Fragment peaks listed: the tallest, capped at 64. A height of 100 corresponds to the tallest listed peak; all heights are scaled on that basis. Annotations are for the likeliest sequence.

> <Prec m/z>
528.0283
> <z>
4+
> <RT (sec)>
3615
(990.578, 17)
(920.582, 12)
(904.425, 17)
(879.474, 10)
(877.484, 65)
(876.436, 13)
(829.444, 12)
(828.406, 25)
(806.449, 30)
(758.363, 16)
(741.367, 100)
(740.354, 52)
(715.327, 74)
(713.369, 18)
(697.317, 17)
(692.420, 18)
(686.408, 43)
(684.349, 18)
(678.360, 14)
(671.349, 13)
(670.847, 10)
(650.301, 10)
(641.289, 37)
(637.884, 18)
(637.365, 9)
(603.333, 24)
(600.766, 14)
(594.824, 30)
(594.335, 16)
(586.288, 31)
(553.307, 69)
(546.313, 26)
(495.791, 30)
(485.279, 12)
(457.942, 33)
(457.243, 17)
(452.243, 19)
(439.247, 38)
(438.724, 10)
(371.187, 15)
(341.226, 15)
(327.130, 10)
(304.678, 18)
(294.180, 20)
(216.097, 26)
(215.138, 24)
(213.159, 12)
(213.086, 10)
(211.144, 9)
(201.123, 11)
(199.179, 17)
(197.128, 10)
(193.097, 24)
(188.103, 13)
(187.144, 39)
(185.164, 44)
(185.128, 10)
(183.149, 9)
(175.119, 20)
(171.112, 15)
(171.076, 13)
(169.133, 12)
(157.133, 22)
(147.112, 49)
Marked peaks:
- y1, 147.112
- y6, 806.449
- y7, 877.484
- y7++, 439.247
- y8, 990.578
- y8++, 495.791
- y9++, 546.313
- y10++, 603.333
- y12++, 713.369
- b2, 185.128
- b3, 341.226
- b5, 553.307
- b6, 684.349
- b7, 741.367
- b7++, 371.187
- b8, 904.425
- y10-H2O++, 594.335
- y10-NH3++, 594.824
- a2, 157.133
- a8, 876.436
- TL-CO internal, 187.144
- NT-CO internal, 188.103
- TL-H2O internal, 197.128
- PD internal, 213.086
- TL internal, 215.138
- NT internal, 216.097
Likeliest peptide: ALRPDMGYNTLANFRIEK
How sure: confident, 99%
PTMs: none
Chemical formula: C93H149N27O27S
Mass error: +0.2 ppm
Explained intensity: 49%
Backbone bonds with an ion: 11 of 17
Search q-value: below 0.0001
Protein: Serine/threonine-protein kinase Nek7 (NEK7, Q8TDX7)
Location: 21-38
Taxon: Homo sapiens
Observed mass: 2108.084 Da
Order not fixed by the main ion series: A1-L2, P4-D5, N13-E17

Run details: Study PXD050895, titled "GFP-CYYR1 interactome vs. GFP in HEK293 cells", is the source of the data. The sample originates from Homo sapiens. Recorded for this sample: strain: HEK293; material: cell lysate; extract: GFP-Trap affinity pull-down. Enzyme used for proteolysis: trypsin. The instrument in this experiment was Q Exactive HF-X; ions were fragmented by HCD.